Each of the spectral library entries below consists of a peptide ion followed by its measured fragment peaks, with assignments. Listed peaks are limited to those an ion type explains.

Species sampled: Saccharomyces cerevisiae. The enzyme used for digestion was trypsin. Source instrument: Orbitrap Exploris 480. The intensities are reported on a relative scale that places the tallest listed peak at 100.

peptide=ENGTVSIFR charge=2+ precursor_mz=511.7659
102.055, 18 <a1>
120.081, 13 <imm F>
158.092, 8 <y1-NH3>
175.119, 29 <y1>
226.083, 20 <b2-H2O>
244.092, 14 <b2>
305.162, 13 <y2-NH3>
322.187, 11 <y2>
384.153, 9 <b4-H2O>
435.271, 13 <y3>
522.302, 100 <y4>
621.370, 64 <y5>
722.421, 13 <y6>
779.440, 54 <y7>
Estimated confidence: 99%

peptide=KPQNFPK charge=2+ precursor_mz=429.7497
101.107, 7 <a1>
129.102, 69 <y1-H2O>
130.086, 12 <y1-NH3>
147.113, 24 <y1>
226.155, 14 <b2>
244.165, 100 <y2>
421.238, 13 <p-NH3++>
615.334, 11 <b5>
730.401, 51 <y6>
Estimated confidence: 90%

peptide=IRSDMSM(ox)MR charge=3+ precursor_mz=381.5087
104.053, 43 <imm M>
112.086, 4 <imm R-NH3>
158.093, 6 <y1-NH3>
175.119, 22 <y1>
236.630, 8 <b4++>
253.165, 12 <b2-NH3>
270.617, 4 <y4++>
289.136, 4 <y2-NH3>
306.160, 16 <y2>
359.168, 6 <int RSD>
389.197, 18 <y3-CH4SO>
453.195, 17 <y3>
472.252, 100 <b4>
476.228, 46 <y4-CH4SO>
540.226, 22 <y4>
603.292, 22 <b5>
672.308, 7 <b6-H2O>
Estimated confidence: 90%
Next best: IRSDMSMM(ox)R (5%)

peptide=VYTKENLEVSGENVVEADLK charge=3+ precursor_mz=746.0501
102.055, 33 <imm E>
129.102, 31 <y1-H2O>
130.086, 7 <y1-NH3>
136.076, 61 <imm Y>
147.113, 25 <y1>
186.123, 10 <int NV-CO>
187.072, 10 <int GE>
187.108, 6 <int VS>
201.124, 12 <int EV-CO>
214.118, 8 <int NV>
229.118, 9 <int EV>
230.149, 9 <int TK>
235.144, 57 <a2>
244.093, 10 <int EN>
260.197, 36 <y2>
263.138, 27 <b2>
274.103, 8 <int SGE>
301.114, 8 <int GEN>
316.113, 8 <int EAD>
375.223, 17 <y3>
388.143, 13 <int SGEN>
415.183, 10 <int VEAD>
446.261, 31 <y4>
489.253, 7 <b8++>
557.295, 6 <y5-H2O>
575.302, 52 <y5>
621.322, 9 <b5>
674.371, 100 <y6>
732.357, 7 <b13++>
735.370, 17 <b6>
773.442, 24 <y7>
848.449, 29 <b7>
887.482, 41 <y8>
959.489, 12 <b8-H2O>
977.493, 55 <b8>
1016.521, 10 <y9>
1058.549, 7 <b9-H2O>
1073.549, 39 <y10>
1076.561, 17 <b9>
1142.563, 10 <y11-H2O>
1143.558, 12 <y11-NH3>
1160.576, 59 <y11>
1259.651, 17 <y12>
Estimated confidence: 99%

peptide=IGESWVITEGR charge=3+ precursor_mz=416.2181
102.055, 6 <imm E>
143.118, 7 <a2>
158.093, 10 <y1-NH3>
159.092, 21 <imm W>
171.112, 8 <b2>
175.119, 18 <y1>
215.115, 11 <y2-NH3>
232.140, 38 <y2>
246.123, 7 <int SW-CO>
274.117, 19 <int SW>
361.184, 17 <y3>
387.189, 6 <b4>
462.231, 100 <y4>
555.259, 7 <b5-H2O>
557.304, 6 <y5-H2O>
573.273, 7 <b5>
575.314, 79 <y5>
654.330, 8 <b6-H2O>
674.388, 9 <y6>
Estimated confidence: 99%